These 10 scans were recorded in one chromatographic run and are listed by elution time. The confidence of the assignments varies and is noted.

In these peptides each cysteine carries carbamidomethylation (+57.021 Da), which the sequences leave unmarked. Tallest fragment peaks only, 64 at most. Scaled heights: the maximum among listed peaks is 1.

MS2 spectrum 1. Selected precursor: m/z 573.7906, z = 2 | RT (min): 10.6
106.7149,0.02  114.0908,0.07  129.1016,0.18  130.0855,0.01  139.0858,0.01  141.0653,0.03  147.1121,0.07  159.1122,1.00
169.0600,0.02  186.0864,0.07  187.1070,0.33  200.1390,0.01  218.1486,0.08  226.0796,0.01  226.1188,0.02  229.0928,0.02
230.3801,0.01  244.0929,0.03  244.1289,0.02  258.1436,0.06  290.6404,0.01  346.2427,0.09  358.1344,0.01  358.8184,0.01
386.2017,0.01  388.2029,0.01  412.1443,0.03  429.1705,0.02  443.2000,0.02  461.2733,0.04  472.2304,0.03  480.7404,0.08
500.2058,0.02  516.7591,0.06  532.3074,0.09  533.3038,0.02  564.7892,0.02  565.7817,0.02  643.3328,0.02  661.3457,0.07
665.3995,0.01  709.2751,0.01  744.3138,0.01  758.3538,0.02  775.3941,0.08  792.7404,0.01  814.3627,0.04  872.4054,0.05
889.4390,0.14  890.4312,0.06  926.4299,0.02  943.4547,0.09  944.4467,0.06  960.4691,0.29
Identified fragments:
- y1, 147.11
- y2, 218.15
- y3, 346.24
- y4, 461.27
- y5, 532.31
- y6, 661.35
- y7, 775.39
- y7(2+), 388.20
- y8, 889.44
- y9, 960.47
- y9(2+), 480.74
- b2, 187.11
- b3, 258.14
- y1-18, 129.10
- y1-17, 130.09
- y2-18, 200.14
- y6-18, 643.33
- y7-17, 758.35
- y8-17, 872.41
- y9-17, 943.45
- y9-17(2+), 472.23
- a2, 159.11
- parent-18(2+), 564.79
- AN internal, 186.09
- NE-18 internal, 226.08
- NN internal, 229.09
- NE internal, 244.09
- DK internal, 244.13
- NNE internal, 358.13
- ADKA internal, 386.20
- ANNE internal, 429.17
Sequence: SVANNEADKAK [0.99]
PTMs: none
Taxon: Bacillus subtilis
Observed mass: 1145.567 Da

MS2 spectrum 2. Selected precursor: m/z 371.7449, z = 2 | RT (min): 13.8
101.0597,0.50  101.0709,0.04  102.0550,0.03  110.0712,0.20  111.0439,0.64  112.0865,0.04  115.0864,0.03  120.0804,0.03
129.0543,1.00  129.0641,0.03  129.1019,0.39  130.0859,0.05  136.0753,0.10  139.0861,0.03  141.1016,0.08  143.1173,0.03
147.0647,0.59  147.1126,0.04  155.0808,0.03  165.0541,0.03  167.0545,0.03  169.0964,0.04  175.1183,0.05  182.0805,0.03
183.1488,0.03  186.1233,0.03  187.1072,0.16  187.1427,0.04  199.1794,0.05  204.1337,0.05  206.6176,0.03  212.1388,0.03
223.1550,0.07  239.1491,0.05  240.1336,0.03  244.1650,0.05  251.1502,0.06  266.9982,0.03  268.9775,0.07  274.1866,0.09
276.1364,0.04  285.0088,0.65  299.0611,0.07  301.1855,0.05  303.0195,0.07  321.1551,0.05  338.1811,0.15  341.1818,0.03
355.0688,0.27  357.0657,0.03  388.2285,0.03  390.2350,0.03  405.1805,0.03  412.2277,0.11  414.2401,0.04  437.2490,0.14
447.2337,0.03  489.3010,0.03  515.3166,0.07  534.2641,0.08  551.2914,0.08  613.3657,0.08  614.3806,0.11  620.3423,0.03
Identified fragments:
- y1, 147.11
- y2, 244.17
- y3, 301.19
- y5, 515.32
- y6, 614.38
- y1-18, 129.10
- y1-17, 130.09
Sequence: KVTLGPK [0.70]
Observed mass: 741.475 Da

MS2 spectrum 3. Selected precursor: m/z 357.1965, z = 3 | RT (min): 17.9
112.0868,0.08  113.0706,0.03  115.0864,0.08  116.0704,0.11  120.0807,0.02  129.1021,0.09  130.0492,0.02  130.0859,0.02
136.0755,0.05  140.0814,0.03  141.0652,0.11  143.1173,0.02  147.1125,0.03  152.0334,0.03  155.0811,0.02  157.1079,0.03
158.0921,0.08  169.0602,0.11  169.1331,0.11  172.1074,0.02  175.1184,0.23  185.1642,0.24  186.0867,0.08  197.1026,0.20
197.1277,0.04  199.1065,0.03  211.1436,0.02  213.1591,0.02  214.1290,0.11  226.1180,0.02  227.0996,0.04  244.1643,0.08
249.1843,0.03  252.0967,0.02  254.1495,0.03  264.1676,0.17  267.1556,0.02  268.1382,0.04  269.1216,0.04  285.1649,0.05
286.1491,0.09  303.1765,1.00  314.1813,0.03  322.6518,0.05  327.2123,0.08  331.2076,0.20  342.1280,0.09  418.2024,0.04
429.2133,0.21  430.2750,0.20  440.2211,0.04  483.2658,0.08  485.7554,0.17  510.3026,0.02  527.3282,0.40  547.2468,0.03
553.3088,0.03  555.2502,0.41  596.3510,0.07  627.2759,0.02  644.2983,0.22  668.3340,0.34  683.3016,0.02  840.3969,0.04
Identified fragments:
- y1, 175.12
- y2, 303.18
- y3, 418.20
- y4, 547.25
- y5, 644.30
- y5(2+), 322.65
- y7(2+), 429.21
- y8(2+), 485.76
- b2, 213.16
- y1-18, 157.11
- y1-17, 158.09
- y2-18, 285.16
- y2-17, 286.15
- y5-17, 627.28
- y7-17, 840.40
- a2, 185.16
- IGR internal, 327.21
- PED internal, 342.13
- GRPE internal, 440.22
- Imm-R-17, 112.09
Sequence: VIGRPEDQR [0.99]
PTMs: none
Taxon: Bacillus subtilis
Observed mass: 1068.568 Da

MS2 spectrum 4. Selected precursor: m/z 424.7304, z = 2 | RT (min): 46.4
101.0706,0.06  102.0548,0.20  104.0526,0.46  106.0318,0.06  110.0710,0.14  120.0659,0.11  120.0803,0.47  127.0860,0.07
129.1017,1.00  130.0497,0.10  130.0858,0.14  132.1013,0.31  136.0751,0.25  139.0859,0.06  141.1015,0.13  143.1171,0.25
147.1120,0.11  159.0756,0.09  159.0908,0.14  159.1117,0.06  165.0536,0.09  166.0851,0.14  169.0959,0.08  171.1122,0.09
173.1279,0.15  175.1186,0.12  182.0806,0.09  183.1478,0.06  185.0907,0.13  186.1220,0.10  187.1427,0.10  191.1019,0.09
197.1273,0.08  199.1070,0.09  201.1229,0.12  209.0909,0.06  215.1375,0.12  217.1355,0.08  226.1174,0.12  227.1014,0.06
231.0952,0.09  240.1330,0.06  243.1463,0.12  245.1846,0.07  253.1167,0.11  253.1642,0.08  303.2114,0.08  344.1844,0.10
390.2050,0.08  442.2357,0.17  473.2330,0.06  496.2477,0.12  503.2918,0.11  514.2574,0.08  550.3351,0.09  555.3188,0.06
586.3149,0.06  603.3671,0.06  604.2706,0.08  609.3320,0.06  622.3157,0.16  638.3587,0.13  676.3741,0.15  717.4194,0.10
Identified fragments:
- y1, 132.10
- y2, 245.18
- y5, 603.37
- b5, 604.27
- Imm-E, 102.05
- Imm-M, 104.05
Sequence: MNKTELI [0.70]
Observed mass: 847.446 Da

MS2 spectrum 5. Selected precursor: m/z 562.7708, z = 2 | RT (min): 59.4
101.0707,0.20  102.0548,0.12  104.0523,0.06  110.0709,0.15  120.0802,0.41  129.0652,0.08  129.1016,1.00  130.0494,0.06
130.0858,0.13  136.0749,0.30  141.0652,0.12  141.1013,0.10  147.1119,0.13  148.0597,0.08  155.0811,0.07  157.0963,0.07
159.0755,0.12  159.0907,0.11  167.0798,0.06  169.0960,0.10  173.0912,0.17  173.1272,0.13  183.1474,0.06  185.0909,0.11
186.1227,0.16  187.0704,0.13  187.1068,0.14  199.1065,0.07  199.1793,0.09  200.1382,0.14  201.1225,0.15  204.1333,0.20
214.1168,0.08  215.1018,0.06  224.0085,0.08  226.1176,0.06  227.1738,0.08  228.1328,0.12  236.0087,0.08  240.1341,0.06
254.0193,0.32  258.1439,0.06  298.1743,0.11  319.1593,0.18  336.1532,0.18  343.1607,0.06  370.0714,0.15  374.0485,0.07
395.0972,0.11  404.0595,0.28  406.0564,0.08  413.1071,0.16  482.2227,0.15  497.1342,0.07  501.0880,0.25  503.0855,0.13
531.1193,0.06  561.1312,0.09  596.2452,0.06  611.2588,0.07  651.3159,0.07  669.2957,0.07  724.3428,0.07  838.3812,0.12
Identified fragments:
- y1, 147.11
- y5, 669.30
- b2, 215.10
- b3, 343.16
- y1-18, 129.10
- y1-17, 130.09
- a2, 187.11
- Imm-Q, 101.07
- Imm-F, 120.08
Sequence: VDQICFTNK [0.50]
Observed mass: 1123.527 Da

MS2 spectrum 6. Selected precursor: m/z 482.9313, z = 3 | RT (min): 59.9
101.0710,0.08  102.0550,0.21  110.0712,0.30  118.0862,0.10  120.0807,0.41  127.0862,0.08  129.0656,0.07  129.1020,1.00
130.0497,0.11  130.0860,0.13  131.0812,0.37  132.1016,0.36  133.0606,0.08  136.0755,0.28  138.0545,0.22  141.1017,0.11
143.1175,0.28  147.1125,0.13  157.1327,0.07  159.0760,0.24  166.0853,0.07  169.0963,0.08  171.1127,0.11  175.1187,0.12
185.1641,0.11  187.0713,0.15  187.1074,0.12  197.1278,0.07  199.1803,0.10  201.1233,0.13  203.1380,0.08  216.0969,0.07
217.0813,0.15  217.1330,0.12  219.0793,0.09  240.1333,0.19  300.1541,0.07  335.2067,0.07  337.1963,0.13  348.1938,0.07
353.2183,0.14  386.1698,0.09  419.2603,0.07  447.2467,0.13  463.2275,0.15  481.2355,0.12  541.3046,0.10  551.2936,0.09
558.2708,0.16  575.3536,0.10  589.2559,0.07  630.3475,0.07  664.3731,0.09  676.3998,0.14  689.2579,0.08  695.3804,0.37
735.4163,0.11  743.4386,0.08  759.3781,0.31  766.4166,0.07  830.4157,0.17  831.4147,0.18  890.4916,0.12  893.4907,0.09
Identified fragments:
- y1, 147.11
- y4, 419.26
- y6, 575.35
- y7, 676.40
- y9, 890.49
- b2, 159.08
- b3, 216.10
- y1-18, 129.10
- y1-17, 130.09
- y2-17, 187.11
- a2, 131.08
- Imm-E, 102.06
Sequence: SAGEIVDVTGVSKGK [0.95]
PTMs: none
Taxon: Bacillus subtilis
Observed mass: 1445.772 Da

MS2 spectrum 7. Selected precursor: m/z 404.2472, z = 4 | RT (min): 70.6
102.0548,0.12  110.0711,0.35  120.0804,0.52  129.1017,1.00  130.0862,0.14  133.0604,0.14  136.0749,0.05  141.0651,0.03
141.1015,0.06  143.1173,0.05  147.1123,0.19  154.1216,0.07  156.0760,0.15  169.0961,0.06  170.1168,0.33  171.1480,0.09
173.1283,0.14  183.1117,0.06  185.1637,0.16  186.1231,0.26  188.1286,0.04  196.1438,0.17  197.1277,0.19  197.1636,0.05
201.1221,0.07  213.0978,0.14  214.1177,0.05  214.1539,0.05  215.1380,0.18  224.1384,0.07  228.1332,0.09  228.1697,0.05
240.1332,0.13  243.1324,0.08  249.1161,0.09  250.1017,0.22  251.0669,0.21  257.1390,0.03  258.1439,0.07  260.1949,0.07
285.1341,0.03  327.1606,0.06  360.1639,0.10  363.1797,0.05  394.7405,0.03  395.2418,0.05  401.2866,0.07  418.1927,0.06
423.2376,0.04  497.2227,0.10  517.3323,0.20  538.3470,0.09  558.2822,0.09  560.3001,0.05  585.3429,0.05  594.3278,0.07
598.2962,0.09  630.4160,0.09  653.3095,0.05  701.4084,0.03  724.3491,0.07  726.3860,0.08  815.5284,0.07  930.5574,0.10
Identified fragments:
- y1, 147.11
- y2, 260.19
- y5, 517.33
- y6, 630.42
- y8, 815.53
- y9, 930.56
- y1-18, 129.10
- y1-17, 130.09
- y11-18(2+), 585.34
- a2, 185.16
- Imm-E, 102.05
Sequence: VINVEKDGKIGLSIK selected as M+1 [0.90]
PTMs: none
Taxon: Bacillus subtilis
Observed mass: 1612.960 Da (M+1 peak)

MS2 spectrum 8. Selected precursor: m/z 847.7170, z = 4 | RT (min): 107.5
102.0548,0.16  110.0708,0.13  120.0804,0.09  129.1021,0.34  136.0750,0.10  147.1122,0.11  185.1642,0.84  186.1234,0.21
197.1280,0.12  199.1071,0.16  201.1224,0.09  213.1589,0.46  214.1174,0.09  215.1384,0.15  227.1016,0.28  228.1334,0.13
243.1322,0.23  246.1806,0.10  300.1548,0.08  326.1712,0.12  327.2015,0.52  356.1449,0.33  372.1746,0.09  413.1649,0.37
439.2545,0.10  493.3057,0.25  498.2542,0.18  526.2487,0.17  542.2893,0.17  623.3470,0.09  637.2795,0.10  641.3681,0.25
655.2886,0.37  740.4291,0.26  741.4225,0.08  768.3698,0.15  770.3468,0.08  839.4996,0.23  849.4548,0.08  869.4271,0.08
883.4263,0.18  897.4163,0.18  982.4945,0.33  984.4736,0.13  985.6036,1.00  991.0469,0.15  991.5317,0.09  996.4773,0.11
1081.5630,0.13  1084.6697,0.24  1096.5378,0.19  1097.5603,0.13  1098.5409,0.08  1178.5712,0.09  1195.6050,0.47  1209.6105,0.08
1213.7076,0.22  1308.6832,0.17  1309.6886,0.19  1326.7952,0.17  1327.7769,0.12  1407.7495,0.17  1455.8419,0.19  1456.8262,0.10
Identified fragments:
- y1, 147.11
- y2, 246.18
- y9, 985.60
- y9(2+), 493.31
- y10, 1084.67
- y11, 1213.71
- y12, 1326.80
- y13, 1455.84
- y18(2+), 991.05
- b2, 213.16
- b3, 327.20
- b11, 1195.61
- b12, 1308.68
- b13, 1407.75
- y1-18, 129.10
- b11-17, 1178.57
- a2, 185.16
- NV-28 internal, 186.12
- PV internal, 197.13
- PE-28 internal, 199.11
- NV internal, 214.12
- EI-28 internal, 215.14
- PE internal, 227.10
- LN internal, 228.13
- EI internal, 243.13
- EGI internal, 300.15
- PVE internal, 326.17
- PEE internal, 356.14
- EIE internal, 372.17
- PEEG internal, 413.16
- PVEI internal, 439.25
- PEEGI internal, 526.25
- PSQTK internal, 542.29
- PEEGIE internal, 655.29
- Imm-E, 102.05
- Imm-H, 110.07
- Imm-Y, 136.08
- b12+i, 1309.69
Sequence: VLNVGYSHPVEIVPEEGIEIEVPSQTKVVVK [0.90]
PTMs: none
Taxon: Bacillus subtilis
Observed mass: 3386.839 Da

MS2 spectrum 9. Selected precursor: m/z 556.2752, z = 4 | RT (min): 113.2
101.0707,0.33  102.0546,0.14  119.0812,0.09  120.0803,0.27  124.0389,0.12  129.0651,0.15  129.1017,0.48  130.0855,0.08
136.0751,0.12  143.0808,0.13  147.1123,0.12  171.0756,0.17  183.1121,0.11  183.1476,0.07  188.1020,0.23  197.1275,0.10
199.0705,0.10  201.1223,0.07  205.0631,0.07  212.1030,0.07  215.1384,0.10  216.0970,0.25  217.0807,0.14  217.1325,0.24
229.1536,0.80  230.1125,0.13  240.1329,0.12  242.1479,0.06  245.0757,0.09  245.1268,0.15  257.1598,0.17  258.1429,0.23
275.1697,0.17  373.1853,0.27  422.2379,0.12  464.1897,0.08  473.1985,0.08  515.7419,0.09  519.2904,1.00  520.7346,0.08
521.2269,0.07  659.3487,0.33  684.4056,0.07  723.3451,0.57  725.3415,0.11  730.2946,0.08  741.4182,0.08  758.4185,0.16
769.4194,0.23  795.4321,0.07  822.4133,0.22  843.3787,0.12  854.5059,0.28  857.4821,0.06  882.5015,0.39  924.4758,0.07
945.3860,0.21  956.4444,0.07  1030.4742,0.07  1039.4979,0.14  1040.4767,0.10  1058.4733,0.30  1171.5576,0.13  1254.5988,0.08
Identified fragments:
- y1, 147.11
- y2, 275.17
- y3, 422.24
- y4, 519.29
- y6, 723.35
- y7, 822.41
- b2, 216.10
- b8, 945.39
- b8(2+), 473.20
- b9, 1058.47
- b10, 1171.56
- y1-18, 129.10
- y1-17, 130.09
- y2-18, 257.16
- y2-17, 258.14
- y6-64, 659.35
- y7-64, 758.42
- b2-17, 199.07
- b8-18(2+), 464.19
- b9-18(2+), 520.73
- b9-17(2+), 521.23
- b11-18, 1254.60
- a2, 188.10
- a9, 1030.47
- LT-18 internal, 197.13
- GM(ox) internal, 205.06
- TQ-18 internal, 212.10
- LT internal, 215.14
- TD internal, 217.08
- PF-28 internal, 217.13
- TQ internal, 230.11
- DE internal, 245.08
- PF internal, 245.13
- PFQ internal, 373.19
- Imm-Q, 101.07
- Imm-E, 102.05
- Imm-F, 120.08
Sequence: NTDEEARELLTQVGM(ox)PFQK [0.99]
PTMs: oxidation on M15
Taxon: Bacillus subtilis
Observed mass: 2221.072 Da

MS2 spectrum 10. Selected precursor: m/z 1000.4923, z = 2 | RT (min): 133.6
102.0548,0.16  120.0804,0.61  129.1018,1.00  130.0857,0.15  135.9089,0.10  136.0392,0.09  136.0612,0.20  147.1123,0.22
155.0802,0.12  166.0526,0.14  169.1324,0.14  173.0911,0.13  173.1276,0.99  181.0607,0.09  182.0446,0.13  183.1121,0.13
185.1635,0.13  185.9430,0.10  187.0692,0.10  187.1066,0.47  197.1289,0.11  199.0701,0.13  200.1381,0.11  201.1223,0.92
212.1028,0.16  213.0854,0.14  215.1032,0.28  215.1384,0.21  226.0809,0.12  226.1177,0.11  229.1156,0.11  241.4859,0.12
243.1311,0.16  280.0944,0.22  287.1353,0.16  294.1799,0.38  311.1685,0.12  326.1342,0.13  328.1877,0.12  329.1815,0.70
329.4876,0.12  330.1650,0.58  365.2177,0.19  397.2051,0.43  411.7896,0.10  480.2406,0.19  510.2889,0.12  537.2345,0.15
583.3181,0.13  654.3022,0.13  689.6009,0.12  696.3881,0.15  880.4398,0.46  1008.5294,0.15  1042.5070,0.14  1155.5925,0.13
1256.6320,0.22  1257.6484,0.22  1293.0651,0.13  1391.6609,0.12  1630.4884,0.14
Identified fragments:
- y1, 147.11
- y2, 294.18
- y3, 365.22
- y4, 480.24
- y8, 880.44
- y9, 1008.53
- y10, 1155.59
- y11, 1256.63
- b2, 201.12
- b3, 330.17
- y1-18, 129.10
- y1-17, 130.09
- b2-18, 183.11
- a2, 173.13
- VEV internal, 328.19
- Imm-E, 102.05
- Imm-F, 120.08
Sequence: TVEVDAETFKTALDDAFK [0.99]
PTMs: none
Taxon: Bacillus subtilis
Observed mass: 1998.970 Da

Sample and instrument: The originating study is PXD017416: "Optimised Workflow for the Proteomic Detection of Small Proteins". Source species: Bacillus subtilis subsp. subtilis str. 168. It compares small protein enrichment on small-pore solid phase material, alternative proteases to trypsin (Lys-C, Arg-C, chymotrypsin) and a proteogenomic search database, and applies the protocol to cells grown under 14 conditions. Sample conditions: strain: 168 trp+; material: cells (intracellular proteins); extract: Lys-C digest; method: Q Exactive, HCD. Cleaved with trypsin. The spectra were recorded with HCD fragmentation.